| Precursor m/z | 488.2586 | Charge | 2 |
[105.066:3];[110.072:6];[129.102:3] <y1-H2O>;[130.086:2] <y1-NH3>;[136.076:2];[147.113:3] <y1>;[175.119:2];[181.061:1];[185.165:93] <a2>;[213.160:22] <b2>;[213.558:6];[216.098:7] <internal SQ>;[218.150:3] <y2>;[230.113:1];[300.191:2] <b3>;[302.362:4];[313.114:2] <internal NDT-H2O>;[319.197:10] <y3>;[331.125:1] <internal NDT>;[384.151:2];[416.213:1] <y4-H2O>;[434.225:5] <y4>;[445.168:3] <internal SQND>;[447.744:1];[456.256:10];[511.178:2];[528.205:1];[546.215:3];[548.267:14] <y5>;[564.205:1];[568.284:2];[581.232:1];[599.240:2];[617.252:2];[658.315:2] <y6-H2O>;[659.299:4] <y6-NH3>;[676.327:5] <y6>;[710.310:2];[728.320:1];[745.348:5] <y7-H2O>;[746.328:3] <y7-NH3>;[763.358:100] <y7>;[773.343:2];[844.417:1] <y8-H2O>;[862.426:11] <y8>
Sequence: LVSQNDTAK
Posterior probability: 0.99
Modifications: none
Theoretical neutral mass: 974.5033 Da
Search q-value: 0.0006
Measured neutral mass: 974.503 Da
Residues the ladder does not order: none

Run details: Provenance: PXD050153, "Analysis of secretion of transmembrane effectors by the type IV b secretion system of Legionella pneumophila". Species of origin: Legionella pneumophila. Proteolysis was carried out with trypsin. Which instrument and fragmentation? Q Exactive and HCD.